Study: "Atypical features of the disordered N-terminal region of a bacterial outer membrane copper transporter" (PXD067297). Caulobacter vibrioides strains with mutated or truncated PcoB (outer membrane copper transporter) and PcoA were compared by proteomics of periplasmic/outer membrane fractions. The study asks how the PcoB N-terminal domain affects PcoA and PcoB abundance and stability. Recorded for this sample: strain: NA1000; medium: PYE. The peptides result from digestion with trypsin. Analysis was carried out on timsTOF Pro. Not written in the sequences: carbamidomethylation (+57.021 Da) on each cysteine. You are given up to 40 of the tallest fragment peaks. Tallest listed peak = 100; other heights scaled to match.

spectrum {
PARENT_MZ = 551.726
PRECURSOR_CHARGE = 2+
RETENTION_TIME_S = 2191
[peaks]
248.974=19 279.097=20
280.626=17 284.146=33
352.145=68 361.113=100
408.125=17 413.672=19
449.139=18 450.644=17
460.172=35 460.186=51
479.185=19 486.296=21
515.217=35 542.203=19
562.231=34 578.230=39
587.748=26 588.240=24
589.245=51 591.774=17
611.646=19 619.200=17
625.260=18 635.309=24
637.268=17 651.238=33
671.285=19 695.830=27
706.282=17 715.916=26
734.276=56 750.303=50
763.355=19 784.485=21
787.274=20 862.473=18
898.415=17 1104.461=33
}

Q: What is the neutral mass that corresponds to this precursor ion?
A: The value is 1101.437 Da, the product of (m/z − 1.00728) and 2.

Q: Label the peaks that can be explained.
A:
y3 352.145
b3 361.113
b4 460.186
y4 515.217
b5 588.240
y5-18 625.260
b6-17 734.276

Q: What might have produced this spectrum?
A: {"NDMVQYFGE": "95%"}